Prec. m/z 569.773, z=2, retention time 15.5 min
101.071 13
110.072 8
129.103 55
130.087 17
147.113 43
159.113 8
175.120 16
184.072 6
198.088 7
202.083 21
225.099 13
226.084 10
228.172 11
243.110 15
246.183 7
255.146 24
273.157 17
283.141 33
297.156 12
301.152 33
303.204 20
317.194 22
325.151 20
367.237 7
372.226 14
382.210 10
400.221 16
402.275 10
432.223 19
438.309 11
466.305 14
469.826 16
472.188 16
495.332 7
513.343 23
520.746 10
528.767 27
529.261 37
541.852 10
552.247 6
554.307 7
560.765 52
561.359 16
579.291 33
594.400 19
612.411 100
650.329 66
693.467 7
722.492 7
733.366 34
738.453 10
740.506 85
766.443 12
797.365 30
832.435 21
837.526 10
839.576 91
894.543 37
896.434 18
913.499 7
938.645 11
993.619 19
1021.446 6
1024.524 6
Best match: QNVM(+15.99)AFDAAR (99%)
Molecular formula: C47H75N15O16S
Theoretical neutral mass: 1137.5237 Da
Explained intensity: 29%
Backbone bonds with an ion: 7 of 9
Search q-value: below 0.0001
Protein: Iron-sulfur cluster-binding protein (DVU_3033, Q726S3)
Precursor neutral mass: 1137.531 Da
Order taken from the database: Q1-N2
Interpreted peaks:
101.071 13 a(1)
110.072 8 ?
129.103 55 ?
130.087 17 ?
147.113 43 ?
159.113 8 ?
175.120 16 y(1)
184.072 6 ?
198.088 7 ?
202.083 21 ?
225.099 13 b(2)-H2O
226.084 10 b(2)-NH3
228.172 11 ?
243.110 15 b(2)
246.183 7 ?
255.146 24 ?
273.157 17 ?
283.141 33 ?
297.156 12 ?
301.152 33 ?
303.204 20 ?
317.194 22 y(3)
325.151 20 b(3)-NH3
367.237 7 ?
372.226 14 ?
382.210 10 ?
400.221 16 ?
402.275 10 ?
432.223 19 y(4)
438.309 11 ?
466.305 14 ?
469.826 16 ?
472.188 16 b(4)-NH3
495.332 7 ?
513.343 23 ?
520.746 10 ?
528.767 27 ?
529.261 37 ?
541.852 10 ?
552.247 6 ?
554.307 7 ?
560.765 52 p-H2O++
561.359 16 ?
579.291 33 y(5)
594.400 19 ?
612.411 100 ?
650.329 66 y(6)
693.467 7 ?
722.492 7 ?
733.366 34 y(7)-CH4SO
738.453 10 ?
740.506 85 ?
766.443 12 ?
797.365 30 y(7)
832.435 21 y(8)-CH4SO
837.526 10 ?
839.576 91 ?
894.543 37 ?
896.434 18 y(8)
913.499 7 ?
938.645 11 ?
993.619 19 ?
1021.446 6 ?
1024.524 6 ?
Likely co-fragmented peptide: GGSVVKPLVGVK/2 at m/z 570.36, with y(1) 147.113, b(3) 202.083, y(2) 246.183, b(4) 301.152, y(3) 303.204, b(5) 400.221, y(4) 402.275, y(6) 612.411, b(8) 738.453, y(7) 740.506, b(9) 837.526, y(8) 839.576, b(10) 894.543, y(9) 938.645, b(11) 993.619

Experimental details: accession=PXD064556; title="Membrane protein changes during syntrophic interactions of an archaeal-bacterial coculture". Species in the dataset: Nitratidesulfovibrio vulgaris str. Hildenborough and Methanococcus maripaludis S2. Recorded for this sample: material: whole cells; medium: CCMA medium, anaerobic, 37 °C; time: stationary phase. Cleaved with trypsin. Fragmentation by HCD; spectra measured on Orbitrap Exploris 480.